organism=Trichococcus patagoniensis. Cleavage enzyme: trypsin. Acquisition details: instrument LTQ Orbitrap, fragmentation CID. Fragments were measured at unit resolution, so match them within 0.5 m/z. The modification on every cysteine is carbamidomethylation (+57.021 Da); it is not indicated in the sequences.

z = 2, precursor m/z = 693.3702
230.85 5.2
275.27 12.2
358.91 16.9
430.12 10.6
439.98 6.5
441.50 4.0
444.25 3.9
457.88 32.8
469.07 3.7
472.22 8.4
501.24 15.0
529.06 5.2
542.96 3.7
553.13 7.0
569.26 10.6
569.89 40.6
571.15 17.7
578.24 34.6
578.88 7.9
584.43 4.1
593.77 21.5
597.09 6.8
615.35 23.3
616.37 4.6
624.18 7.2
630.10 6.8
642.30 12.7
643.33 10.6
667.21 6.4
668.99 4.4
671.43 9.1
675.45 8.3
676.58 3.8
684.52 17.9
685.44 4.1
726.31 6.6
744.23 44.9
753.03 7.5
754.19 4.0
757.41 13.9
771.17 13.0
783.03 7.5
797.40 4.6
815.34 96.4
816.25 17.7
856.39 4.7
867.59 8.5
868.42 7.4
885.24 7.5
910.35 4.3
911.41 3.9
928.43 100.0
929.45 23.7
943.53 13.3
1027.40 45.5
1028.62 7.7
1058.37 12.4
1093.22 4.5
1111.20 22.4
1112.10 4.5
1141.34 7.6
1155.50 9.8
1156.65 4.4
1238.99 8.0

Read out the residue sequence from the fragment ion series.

The precursor ion (m/z 693.3702, charge 2+) has a neutral mass of 1384.726 Da.

y ions, from the C-terminus, starting at water plus a proton (19.018):
y2 275.27: +256.25 = maybe K/Q + K/Q
y4 501.24: +225.97 = a gap, perhaps E + P, or L/I + L/I
y5 615.35: +114.11 = N
y6 744.23: +128.88 = E
y7 815.34: +71.11 = A
y8 928.43: +113.09 = L/I
y9 1027.40: +98.97 = V
y10 1155.50: +128.10 = K/Q
Going from the last y ion to the whole peptide (MH+): 230.23 = a gap, perhaps D + D, or E + T, or M + V

b series, reading in from the N-terminus, initial value a proton (1.007):
b2 230.85: +229.84 = a gap, perhaps D + D, or E + T, or M + V
b3 358.91: +128.06 = K/Q
b4 457.88: +98.97 = V
b5 571.15: +113.27 = L/I
b6 642.30: +71.15 = A
b7 771.17: +128.87 = E
b8 885.24: +114.07 = N
b10 1111.20: +225.96 = a gap, perhaps E + P, or L/I + L/I
Last b ion to MH+ minus water: 256.52 = maybe K/Q + K/Q

So far the sequence reads (229.84 Da)(K/Q)VLAEN(225.96 Da)(256.25 Da), with masses in place of the unread parts. I and L are not distinguished.

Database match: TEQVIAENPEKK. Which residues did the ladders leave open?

TE weighs 230.090, for the gap of 229.84.
PE weighs 226.095, for the gap of 225.96.
KK weighs 256.190, for the gap of 256.25.
Total: 1384.720 Da calculated, 1384.726 Da from the precursor.

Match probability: 99%
Assignments:
- b2, 230.85
- y2, 275.27
- b3, 358.91
- a4, 430.12
- b4-H2O, 439.98
- b4, 457.88
- y4, 501.24
- b5-H2O, 553.13
- y10-H2O^2+, 569.26
- b5, 571.15
- y10^2+, 578.24
- y5-H2O, 597.09
- y5, 615.35
- y5 isotope, 616.37
- b6-H2O, 624.18
- b6, 642.30
- precursor-H2O^2+, 684.52
- y6-H2O, 726.31
- y6, 744.23
- b7, 771.17
- y7-H2O, 797.40
- y7, 815.34
- y7 isotope, 816.25
- b8, 885.24
- y8-H2O, 910.35
- y8, 928.43
- y8 isotope, 929.45
- y9, 1027.40
- b10-H2O, 1093.22
- b10, 1111.20
- b10 isotope, 1112.10
- y10, 1155.50
- y10 isotope, 1156.65